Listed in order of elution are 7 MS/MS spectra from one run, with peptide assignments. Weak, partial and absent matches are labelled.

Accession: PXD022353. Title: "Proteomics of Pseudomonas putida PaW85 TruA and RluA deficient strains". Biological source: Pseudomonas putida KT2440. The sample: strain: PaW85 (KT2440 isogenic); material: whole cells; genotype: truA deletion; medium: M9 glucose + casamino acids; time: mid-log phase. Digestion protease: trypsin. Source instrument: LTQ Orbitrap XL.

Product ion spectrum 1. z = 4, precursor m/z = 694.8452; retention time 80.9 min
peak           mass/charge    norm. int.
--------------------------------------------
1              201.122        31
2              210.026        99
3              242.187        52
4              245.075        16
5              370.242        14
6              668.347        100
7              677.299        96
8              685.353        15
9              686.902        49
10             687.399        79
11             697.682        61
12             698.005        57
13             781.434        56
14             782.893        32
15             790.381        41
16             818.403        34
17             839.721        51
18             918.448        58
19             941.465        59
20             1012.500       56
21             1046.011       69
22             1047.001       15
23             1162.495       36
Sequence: LKQAEDPSQPRDAQAQAC(cam)IEQHVR as its M+1 isotope
Certainty: 90%
Peak labels: 242.19 -> b(2); 245.08 -> internal ED; 370.24 -> b(3); 668.35 -> y(5); 685.35 -> b(6); 697.68 -> y(18)^3; 781.43 -> y(6); 782.89 -> b(14)^2; 818.40 -> b(15)^2; 941.47 -> y(7); 1012.50 -> y(8); 1046.01 -> y(18)^2

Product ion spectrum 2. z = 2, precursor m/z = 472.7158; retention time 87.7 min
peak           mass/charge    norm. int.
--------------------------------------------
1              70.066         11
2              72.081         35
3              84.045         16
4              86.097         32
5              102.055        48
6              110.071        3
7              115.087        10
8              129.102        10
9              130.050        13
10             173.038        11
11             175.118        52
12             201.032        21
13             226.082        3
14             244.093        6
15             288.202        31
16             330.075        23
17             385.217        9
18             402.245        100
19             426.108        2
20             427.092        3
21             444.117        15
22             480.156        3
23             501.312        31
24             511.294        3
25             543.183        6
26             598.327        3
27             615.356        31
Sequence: C(pyrocam)GENVNIR
Certainty: 75%
Close rivals: something unlisted 25%
Peak labels: 72.08 -> immonium V; 84.05 -> immonium E-H2O; 86.10 -> immonium L/I; 102.06 -> immonium E; 173.04 -> a(2); 175.12 -> y(1); 201.03 -> b(2); 226.08 -> internal EN-H2O; 244.09 -> internal EN; 288.20 -> y(2); 330.08 -> b(3); 385.22 -> y(3)-NH3; 402.25 -> y(3); 426.11 -> b(4)-H2O; 427.09 -> b(4)-NH3; 444.12 -> b(4); 501.31 -> y(4); 543.18 -> b(5); 598.33 -> y(5)-NH3; 615.36 -> y(5)

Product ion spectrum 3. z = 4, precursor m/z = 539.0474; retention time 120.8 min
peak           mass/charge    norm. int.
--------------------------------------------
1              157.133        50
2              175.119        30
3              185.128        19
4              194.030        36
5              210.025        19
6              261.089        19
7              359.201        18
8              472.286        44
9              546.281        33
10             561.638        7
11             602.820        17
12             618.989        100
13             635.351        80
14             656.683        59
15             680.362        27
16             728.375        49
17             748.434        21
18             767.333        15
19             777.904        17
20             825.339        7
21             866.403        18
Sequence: LAIGDKVNHLGENRFELAR as its M+1 isotope
Certainty: 99%
Peak labels: 157.13 -> a(2); 175.12 -> y(1); 185.13 -> b(2); 546.28 -> y(9)^2; 561.64 -> y(14)^3; 602.82 -> y(10)^2; 618.99 -> y(16)^3; 635.35 -> y(5); 656.68 -> y(17)^3; 680.36 -> y(18)^3; 728.38 -> y(12)^2; 777.90 -> y(13)^2

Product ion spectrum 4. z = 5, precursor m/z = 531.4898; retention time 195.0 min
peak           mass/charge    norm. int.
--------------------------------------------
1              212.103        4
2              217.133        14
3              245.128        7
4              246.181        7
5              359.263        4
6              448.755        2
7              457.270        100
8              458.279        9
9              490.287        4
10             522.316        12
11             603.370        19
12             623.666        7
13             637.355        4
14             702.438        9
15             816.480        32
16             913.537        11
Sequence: AVLKLPHVLEC(cam)HLVSGDFDYLVK as its M+1 isotope
Certainty: 60%
Close rivals: something unlisted 40%
Peak labels: 246.18 -> y(2); 359.26 -> y(3); 623.67 -> b(17)^3; 637.36 -> y(5)

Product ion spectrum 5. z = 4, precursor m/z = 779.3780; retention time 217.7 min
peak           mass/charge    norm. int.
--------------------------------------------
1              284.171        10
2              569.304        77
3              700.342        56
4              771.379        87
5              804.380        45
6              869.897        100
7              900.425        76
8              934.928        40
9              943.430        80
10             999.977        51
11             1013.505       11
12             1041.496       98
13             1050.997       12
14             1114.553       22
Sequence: RVPAMFGGPWDAHGQMFLTLEAMGVEHK as its M+2 isotope
Certainty: 90%
Peak labels: 284.17 -> y(2); 569.30 -> y(5); 700.34 -> y(6); 771.38 -> y(7); 804.38 -> b(15)^2; 869.90 -> b(16)^2; 900.43 -> y(8); 934.93 -> b(17)-NH3^2; 943.43 -> b(17)^2; 999.98 -> b(18)^2; 1013.51 -> y(9); 1041.50 -> b(19)-H2O^2; 1114.55 -> y(10)

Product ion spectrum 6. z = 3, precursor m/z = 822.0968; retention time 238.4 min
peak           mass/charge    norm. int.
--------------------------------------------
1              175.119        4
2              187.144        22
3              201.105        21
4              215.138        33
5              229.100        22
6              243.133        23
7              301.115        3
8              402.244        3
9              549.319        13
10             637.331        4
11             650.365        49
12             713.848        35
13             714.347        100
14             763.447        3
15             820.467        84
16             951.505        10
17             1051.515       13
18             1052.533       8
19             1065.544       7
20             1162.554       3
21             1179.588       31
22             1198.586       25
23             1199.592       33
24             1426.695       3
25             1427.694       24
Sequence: EIVSTQIANDLVNNMGITFVQR as its M+2 isotope
Certainty: 90%
Peak labels: 175.12 -> y(1); 215.14 -> a(2); 243.13 -> b(2); 301.12 -> internal AND; 402.24 -> y(3); 549.32 -> y(4); 650.37 -> y(5); 763.45 -> y(6); 820.47 -> y(7); 951.51 -> y(8); 1052.53 -> y(19)-NH3^2; 1065.54 -> y(9); 1162.55 -> y(10)-NH3; 1179.59 -> y(10)

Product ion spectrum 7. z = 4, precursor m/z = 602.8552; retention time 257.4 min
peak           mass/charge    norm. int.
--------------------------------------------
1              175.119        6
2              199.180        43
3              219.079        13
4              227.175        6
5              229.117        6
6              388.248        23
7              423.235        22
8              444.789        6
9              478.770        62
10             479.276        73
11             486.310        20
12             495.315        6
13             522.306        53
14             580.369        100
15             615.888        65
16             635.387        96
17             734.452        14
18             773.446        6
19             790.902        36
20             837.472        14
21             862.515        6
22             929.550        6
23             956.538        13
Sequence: RALLAHLITLGAWEQVLVFTR as its M+1 isotope
Certainty: 99%
Peak labels: 175.12 -> y(1); 199.18 -> internal LL-CO; 227.18 -> internal LL; 388.25 -> b(7)^2; 423.24 -> y(3); 444.79 -> b(8)^2; 486.31 -> b(9)-H2O^2; 495.32 -> b(9)^2; 522.31 -> y(4); 580.37 -> b(11)^2; 615.89 -> b(12)^2; 635.39 -> y(5); 734.45 -> y(6); 773.45 -> b(14)^2; 837.47 -> b(15)^2; 862.52 -> y(7)